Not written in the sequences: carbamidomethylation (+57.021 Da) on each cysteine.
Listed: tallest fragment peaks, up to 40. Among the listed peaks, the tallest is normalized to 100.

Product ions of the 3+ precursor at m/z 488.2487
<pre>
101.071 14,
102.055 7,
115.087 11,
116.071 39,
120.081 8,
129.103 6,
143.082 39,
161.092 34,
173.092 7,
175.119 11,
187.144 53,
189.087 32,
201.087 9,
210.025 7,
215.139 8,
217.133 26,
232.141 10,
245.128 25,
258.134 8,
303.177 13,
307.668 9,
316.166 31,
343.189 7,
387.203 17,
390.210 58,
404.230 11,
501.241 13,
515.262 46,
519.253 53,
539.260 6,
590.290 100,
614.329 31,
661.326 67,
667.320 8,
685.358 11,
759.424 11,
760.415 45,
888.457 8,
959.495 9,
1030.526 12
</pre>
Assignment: STPFAAQVAAESAGR (secure)
Modified residues: none | Monoisotopic mass: 1461.7212 Da | Matched intensity: 75% | Cleavages seen: 11 of 14 | From protein: Small ribosomal subunit protein uS11 (rpsK, Q2SU51) | Position in protein: 62-76 | Order not fixed by the main ion series: S1-T2, P3-F4, Q7-V8
Labelled peaks:
<pre>
101.071 14 [imm Q],
102.055 7 [imm E],
115.087 11 [int(AA-CO)],
116.071 39 [?],
120.081 8 [imm F],
129.103 6 [?],
143.082 39 [int(AA)],
161.092 34 [a2+],
173.092 7 [int(AE-CO)],
175.119 11 [y1+],
187.144 53 [?],
189.087 32 [b2+],
201.087 9 [int(AE)],
210.025 7 [?],
215.139 8 [?],
217.133 26 [int(PF-CO)],
232.141 10 [y2+],
245.128 25 [int(PF)],
258.134 8 [?],
303.177 13 [y3+],
307.668 9 [?],
316.166 31 [int(PFA)],
343.189 7 [?],
387.203 17 [int(PFAA)],
390.210 58 [y4+],
404.230 11 [?],
501.241 13 [y5-H2O+],
515.262 46 [int(PFAAQ)],
519.253 53 [y5+],
539.260 6 [?],
590.290 100 [y6+],
614.329 31 [int(PFAAQV)],
661.326 67 [y7+],
667.320 8 [?],
685.358 11 [?],
759.424 11 [?],
760.415 45 [?],
888.457 8 [y9+],
959.495 9 [y10+],
1030.526 12 [y11+]
</pre>

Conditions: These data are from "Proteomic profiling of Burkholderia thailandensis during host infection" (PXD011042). Organisms in this study: Homo sapiens and Burkholderia thailandensis. The study applies BONCAT labelling (azidonorleucine incorporated through an engineered methionyl-tRNA synthetase, then biotin click chemistry and streptavidin enrichment) to Burkholderia thailandensis. It profiles the bacterial proteome during infection of A549 human lung epithelial cells and compares it with bacterial monoculture in LB. Input lysates and enriched eluates were analysed, with three biological replicates per condition for the quantitative comparison. Sample details: extract: total lysate (input); fraction: gel band 10. Proteins were digested with trypsin. Measured on Q Exactive.